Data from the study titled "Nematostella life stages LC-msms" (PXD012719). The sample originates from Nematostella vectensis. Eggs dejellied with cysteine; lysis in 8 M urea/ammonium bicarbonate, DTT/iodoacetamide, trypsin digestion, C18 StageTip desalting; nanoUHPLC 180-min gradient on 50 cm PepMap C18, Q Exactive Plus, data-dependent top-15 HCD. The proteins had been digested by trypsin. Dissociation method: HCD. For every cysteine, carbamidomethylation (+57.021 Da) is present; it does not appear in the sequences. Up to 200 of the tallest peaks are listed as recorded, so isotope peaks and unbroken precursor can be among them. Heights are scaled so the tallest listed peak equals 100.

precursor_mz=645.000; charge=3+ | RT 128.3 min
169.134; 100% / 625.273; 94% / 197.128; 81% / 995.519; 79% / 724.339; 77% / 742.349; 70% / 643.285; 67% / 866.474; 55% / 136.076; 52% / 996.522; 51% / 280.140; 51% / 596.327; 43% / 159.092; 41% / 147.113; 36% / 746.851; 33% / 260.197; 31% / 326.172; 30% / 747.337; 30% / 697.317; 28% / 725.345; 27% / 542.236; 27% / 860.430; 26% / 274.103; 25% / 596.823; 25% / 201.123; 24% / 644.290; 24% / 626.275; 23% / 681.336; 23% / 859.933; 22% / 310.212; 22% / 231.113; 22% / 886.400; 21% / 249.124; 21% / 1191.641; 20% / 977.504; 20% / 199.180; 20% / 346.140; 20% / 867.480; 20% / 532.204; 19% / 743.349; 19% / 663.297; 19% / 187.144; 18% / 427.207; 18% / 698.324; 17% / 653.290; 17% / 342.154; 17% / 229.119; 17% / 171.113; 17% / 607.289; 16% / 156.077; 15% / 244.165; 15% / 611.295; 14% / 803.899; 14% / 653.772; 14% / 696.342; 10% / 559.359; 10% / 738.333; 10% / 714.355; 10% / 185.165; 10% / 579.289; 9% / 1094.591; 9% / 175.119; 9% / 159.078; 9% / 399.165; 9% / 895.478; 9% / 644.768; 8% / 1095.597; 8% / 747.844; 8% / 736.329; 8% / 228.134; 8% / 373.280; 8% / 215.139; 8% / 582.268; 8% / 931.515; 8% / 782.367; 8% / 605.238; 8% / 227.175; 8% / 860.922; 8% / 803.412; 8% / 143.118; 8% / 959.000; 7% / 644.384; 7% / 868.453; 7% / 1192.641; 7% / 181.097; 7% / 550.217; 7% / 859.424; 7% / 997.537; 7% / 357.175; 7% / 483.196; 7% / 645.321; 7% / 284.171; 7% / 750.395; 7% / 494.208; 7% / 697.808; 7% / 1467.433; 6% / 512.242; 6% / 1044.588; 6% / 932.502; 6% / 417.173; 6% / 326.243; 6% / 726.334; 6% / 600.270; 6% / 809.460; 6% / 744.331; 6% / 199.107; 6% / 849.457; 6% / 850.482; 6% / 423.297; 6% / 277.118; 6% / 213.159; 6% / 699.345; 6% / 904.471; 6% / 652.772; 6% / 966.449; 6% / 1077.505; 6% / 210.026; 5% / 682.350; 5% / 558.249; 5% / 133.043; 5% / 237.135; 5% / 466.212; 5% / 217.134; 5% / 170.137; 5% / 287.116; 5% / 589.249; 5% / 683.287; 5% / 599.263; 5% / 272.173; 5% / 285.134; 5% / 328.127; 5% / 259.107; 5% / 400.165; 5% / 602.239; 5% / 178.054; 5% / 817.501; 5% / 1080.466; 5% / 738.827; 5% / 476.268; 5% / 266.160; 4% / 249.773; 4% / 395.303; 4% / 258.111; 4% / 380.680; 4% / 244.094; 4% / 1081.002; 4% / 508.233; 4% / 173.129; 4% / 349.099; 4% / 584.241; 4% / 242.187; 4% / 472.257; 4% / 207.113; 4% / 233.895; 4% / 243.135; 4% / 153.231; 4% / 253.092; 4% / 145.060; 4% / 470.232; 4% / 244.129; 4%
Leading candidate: [Carbamyl]-VHFDTVPVEGSYWILK - 90%
Modified residues: carbamylation on the N-terminus
Theoretical neutral mass: 1931.9781 Da
Share of listed intensity explained: 58%
Cleavages seen: 13 of 15
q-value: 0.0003
Protein match: Lipocalin/cytosolic fatty-acid binding domain-containing protein (NEMVEDRAFT_v1g170611, A7SH61)
Position in protein: 101-116
Residues whose order the peaks leave open: V1-H2, S11-Y12
Fragment matches: Y immonium (136.076) | internal GS (145.060) | y1 (147.113) | W immonium (159.092) | internal VP-CO (169.134) | internal VP-CO+i (170.137) | internal TV-CO (173.129) | y3²⁺ (187.144) | internal VP (197.128) | internal IL-CO (199.180) | internal TV (201.123) | internal IL (227.175) | internal VE (229.119) | y2-H2O (242.187) | y2 (260.197) | internal EGS (274.103) | b2 (280.140) | internal HF (285.134) | internal PVE (326.172) | y3 (373.280) | internal HFD (400.165) | b3 (427.207) | b4 (542.236) | y4 (559.359) | y10²⁺ (596.327) | y10²⁺+i (596.823) | b5-H2O (625.273) | b5-H2O+i (626.275) | b5 (643.285) | b5+i (644.290) | a6 (714.355) | b6-H2O (724.339) | b6-H2O+i (725.345) | b6 (742.349) | b6+i (743.349) | y6 (809.460) | y7-NH3 (849.457) | y7 (866.474) | y7+i (867.480) | y8-H2O (977.504) | y8 (995.519) | y8+i (996.522) | y9 (1094.591) | y9+i (1095.597) | y10 (1191.641) | y10+i (1192.641)